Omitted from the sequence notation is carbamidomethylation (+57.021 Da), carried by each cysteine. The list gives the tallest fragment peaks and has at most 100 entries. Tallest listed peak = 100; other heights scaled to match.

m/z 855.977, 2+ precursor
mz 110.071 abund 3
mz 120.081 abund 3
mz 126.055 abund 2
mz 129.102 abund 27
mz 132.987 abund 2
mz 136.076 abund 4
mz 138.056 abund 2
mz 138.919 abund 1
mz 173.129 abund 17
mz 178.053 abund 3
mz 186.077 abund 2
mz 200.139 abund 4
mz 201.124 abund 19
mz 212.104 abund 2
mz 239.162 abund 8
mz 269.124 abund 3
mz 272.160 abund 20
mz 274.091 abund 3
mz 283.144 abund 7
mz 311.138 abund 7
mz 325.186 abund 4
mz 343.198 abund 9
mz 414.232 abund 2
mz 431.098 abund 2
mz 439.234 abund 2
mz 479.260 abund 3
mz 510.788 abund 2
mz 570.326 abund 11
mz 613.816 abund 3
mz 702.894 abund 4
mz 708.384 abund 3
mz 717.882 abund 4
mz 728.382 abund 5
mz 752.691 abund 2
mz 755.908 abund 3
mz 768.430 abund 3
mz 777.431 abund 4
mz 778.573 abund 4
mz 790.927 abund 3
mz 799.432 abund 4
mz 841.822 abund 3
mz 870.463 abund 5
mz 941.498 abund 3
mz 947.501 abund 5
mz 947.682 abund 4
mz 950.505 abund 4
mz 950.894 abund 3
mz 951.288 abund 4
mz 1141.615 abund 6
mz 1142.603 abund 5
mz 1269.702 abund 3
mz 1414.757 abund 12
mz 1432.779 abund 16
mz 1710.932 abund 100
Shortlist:
#1 SLAAATGKQELAKYFL	confident
Chemical formula: C79H127N19O23 | Bonds covered: 8 of 15 | Protein's organism: Mus musculus | Precursor neutral mass: 1709.939 Da | Residues the ladder does not order: S1-L2, T6-E10, L11-A12, F15-L16
What each peak is: [(1710.93, "parent"), (272.16, "b3"), (201.12, "b2"), (173.13, "a2"), (1432.78, "b14"), (1414.76, "b14-H2O"), (570.33, "y4"), (343.20, "b4"), (1141.62, "b12"), (136.08, "Y immonium"), (325.19, "b4-H2O"), (755.91, "y14²⁺"), (708.38, "b14-NH3²⁺"), (1269.70, "b13"), (479.26, "b10²⁺"), (120.08, "F immonium"), (414.23, "b5"), (439.23, "internal KYF")]

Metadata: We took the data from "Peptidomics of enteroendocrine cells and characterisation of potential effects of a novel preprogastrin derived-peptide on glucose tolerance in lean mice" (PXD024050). Organism: Mus musculus. Measurement was carried out with no protease digestion. Analysis was carried out on Q Exactive.